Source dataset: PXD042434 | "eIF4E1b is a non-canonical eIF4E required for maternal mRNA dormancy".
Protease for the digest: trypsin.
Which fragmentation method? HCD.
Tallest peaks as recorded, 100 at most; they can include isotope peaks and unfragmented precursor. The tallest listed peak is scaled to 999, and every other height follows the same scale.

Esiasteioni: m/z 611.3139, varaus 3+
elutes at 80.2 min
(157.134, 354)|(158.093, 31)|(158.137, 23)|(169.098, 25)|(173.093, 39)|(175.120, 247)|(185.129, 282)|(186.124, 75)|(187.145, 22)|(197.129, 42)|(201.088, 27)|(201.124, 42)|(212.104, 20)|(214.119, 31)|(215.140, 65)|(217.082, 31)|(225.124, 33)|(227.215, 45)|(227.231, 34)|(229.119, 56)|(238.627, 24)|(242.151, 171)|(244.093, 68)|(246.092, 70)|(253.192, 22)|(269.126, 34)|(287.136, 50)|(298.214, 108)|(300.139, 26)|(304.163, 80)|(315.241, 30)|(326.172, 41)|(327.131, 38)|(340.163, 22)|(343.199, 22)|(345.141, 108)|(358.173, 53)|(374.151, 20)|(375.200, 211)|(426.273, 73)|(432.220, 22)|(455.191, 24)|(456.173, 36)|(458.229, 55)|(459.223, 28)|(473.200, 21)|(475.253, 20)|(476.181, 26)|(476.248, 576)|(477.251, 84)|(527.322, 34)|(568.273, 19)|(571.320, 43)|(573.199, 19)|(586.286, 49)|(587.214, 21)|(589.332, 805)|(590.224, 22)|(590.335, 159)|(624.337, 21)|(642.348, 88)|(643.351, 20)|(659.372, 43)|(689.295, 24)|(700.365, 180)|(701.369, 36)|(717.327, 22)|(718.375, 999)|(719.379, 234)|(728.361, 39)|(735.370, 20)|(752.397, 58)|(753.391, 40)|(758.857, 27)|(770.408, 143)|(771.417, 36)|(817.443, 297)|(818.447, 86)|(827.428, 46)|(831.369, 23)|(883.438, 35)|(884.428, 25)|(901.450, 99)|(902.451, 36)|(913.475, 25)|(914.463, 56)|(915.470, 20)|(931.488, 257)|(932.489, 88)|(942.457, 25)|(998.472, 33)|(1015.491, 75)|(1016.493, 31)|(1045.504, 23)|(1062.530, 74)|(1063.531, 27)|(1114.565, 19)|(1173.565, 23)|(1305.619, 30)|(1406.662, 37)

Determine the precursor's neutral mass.
Evaluating 3 × (m/z − 1.00728) gives 1830.920 Da.

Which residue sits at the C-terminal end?
Arginine (R)

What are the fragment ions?
175.120 y1
304.163 y2
375.200 y3
476.248 y4
238.627 y4²⁺
589.332 y5
718.375 y6
817.443 y7
931.488 y8
1062.530 y9
1305.619 y11
1406.662 y12
185.129 b2
298.214 b3
426.273 b4
527.322 b5
642.348 b6
770.408 b7
901.450 b8
1015.491 b9
1114.565 b10
158.093 y1-NH3
287.136 y2-NH3
358.173 y3-NH3
459.223 y4-NH3
571.320 y5-H2O
700.365 y6-H2O
913.475 y8-H2O
914.463 y8-NH3
1045.504 y9-NH3
1173.565 y10-NH3
758.857 y13-H2O²⁺
624.337 b6-H2O
752.397 b7-H2O
883.438 b8-H2O
884.428 b8-NH3
998.472 b9-NH3
157.134 a2
173.093 int(TA)
186.124 int(NV-CO)
187.145 int(LT-CO)
197.129 int(LT-H2O)
201.088 int(AE)
201.124 int(VE-CO)
214.119 int(NV)
215.140 int(LT)
217.082 int(TD)
229.119 int(VE)
242.151 int(LQ)
244.093 int(DQ)
246.092 int(MN)
327.131 int(QTD-H2O)
343.199 int(LQT)
345.141 int(QTD)
374.151 int(QMN)
458.229 int(LQTD)
473.200 int(QTDQ)
476.181 int(TDQM)
158.137 a2 iso1
477.251 y4 iso1
590.335 y5 iso1
643.351 b6 iso1
701.369 y6-H2O iso1
719.379 y6 iso1
771.417 b7 iso1
818.447 y7 iso1
902.451 b8 iso1
915.470 y8-NH3 iso1
932.489 y8 iso1
1016.493 b9 iso1
1063.531 y9 iso1

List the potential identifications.
ALLQTDQMNVELTAER
Certainty: high, 99%

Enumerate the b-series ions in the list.
b2, b3, b4, b5, b6, b7, b8, b9 and b10.

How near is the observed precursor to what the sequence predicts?
Error +2.9 ppm vs. calculated m/z 611.3121.